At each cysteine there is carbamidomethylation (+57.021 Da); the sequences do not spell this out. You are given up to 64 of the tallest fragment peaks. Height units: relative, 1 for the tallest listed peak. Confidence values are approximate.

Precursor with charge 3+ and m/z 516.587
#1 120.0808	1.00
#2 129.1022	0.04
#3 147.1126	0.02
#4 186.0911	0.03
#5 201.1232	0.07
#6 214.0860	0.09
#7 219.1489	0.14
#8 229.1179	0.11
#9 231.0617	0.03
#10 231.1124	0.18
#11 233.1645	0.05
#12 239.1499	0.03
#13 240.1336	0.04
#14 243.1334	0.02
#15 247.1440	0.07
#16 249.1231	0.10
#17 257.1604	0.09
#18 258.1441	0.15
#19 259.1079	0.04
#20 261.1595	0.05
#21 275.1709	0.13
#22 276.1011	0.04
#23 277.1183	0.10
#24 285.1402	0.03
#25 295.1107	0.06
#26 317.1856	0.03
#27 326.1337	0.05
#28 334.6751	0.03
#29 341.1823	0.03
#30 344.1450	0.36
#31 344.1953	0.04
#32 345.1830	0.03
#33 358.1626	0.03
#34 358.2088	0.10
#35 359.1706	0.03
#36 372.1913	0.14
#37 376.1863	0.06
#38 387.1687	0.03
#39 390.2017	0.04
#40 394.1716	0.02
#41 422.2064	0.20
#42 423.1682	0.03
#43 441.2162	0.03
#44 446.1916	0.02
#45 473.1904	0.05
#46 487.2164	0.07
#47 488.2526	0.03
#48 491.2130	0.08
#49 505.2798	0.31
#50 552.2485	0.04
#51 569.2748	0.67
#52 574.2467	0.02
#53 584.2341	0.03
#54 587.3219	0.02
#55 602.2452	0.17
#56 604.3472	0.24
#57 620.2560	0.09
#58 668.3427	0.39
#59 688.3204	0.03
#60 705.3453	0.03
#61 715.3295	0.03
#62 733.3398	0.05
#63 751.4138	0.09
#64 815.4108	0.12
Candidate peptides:
- EFLDDLFVFM[Oxidation]QK - 0.99
Mods: oxidation on M10 | Elemental formula: C73H106N14O21S | Calculated monoisotopic mass: 1546.7378 Da | Share of listed intensity explained: 86% | Cleavages seen: 9 of 11 | Taxon: Homo sapiens | Measured neutral mass: 1546.739 Da
Peaks accounted for:
m/z 120.0808: imm. F
m/z 129.1022: y1-H2O
m/z 147.1126: y1
m/z 201.1232: internal-LD-CO
m/z 219.1489: internal-FV-CO
m/z 229.1179: internal-LD
m/z 231.0617: internal-DD
m/z 233.1645: internal-FL-CO
m/z 247.1440: internal-FV
m/z 249.1231: a2
m/z 257.1604: y2-H2O
m/z 258.1441: y2-NH3
m/z 259.1079: b2-H2O
m/z 261.1595: internal-FL
m/z 275.1709: y2
m/z 276.1011: internal-M[Oxidation]Q
m/z 277.1183: b2
m/z 285.1402: y4^2
m/z 295.1107: internal-FM[Oxidation]
m/z 334.6751: y5^2
m/z 344.1450: internal-LDD
m/z 358.2088: y3-CH4SO
m/z 372.1913: b3-H2O
m/z 376.1863: internal-FLD
m/z 390.2017: b3
m/z 422.2064: y3
m/z 423.1682: internal-FM[Oxidation]Q
m/z 487.2164: b4-H2O
m/z 491.2130: internal-FLDD
m/z 505.2798: y4-CH4SO
m/z 552.2485: y4-NH3
m/z 569.2748: y4
m/z 602.2452: b5-H2O
m/z 604.3472: y5-CH4SO
m/z 620.2560: b5
m/z 668.3427: y5
m/z 705.3453: a6
m/z 715.3295: b6-H2O
m/z 733.3398: b6
m/z 751.4138: y6-CH4SO
m/z 815.4108: y6

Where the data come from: Taxonomy: Homo sapiens. The sample was digested using trypsin. The fragmentation method was HCD.